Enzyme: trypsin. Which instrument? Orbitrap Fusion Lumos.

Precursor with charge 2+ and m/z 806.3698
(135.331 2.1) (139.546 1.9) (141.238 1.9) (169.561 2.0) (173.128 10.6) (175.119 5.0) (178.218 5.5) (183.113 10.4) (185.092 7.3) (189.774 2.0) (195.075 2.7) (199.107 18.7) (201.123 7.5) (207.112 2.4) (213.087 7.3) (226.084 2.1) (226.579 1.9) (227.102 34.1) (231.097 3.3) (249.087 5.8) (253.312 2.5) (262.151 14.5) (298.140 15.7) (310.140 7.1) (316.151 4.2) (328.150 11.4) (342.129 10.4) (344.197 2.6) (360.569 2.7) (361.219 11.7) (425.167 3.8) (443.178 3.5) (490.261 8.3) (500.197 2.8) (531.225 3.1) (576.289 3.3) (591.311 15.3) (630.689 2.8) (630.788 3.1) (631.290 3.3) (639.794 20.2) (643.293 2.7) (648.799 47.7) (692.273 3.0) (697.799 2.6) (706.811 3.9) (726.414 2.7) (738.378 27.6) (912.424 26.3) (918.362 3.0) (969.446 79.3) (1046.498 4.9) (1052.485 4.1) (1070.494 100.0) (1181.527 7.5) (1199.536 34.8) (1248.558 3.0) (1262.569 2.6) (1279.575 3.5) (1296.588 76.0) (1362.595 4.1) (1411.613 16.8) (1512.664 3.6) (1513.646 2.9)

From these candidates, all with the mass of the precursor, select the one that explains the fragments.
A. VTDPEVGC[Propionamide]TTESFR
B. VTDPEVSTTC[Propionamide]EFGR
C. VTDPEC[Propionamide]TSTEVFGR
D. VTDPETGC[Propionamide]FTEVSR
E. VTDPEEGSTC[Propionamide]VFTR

Pick D, VTDPETGC[Propionamide]FTEVSR. Matched b and y ion counts: 9 for A, 9 for B, 9 for C, 17 for D and 9 for E.

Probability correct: 0.90
Annotation:
173.128,a2
175.119,y1
183.113,b2-H2O
185.092,int(DP-CO)
199.107,int(PE-CO)
201.123,b2
213.087,int(DP)
227.102,int(PE)
231.097,int(ET)
262.151,y2
298.140,b3-H2O
310.140,int(PET-H2O)
316.151,b3
328.150,int(PET)
342.129,int(DPE)
344.197,y3-NH3
361.219,y3
443.178,int(TDPE)
490.261,y4
591.311,y5
639.794,y11-H2O++
643.293,b6
648.799,y11++
697.799,y12-NH3++
738.378,y6
912.424,y7
969.446,y8
1052.485,y9-H2O
1070.494,y9
1181.527,y10-H2O
1199.536,y10
1296.588,y11
1411.613,y12
1512.664,y13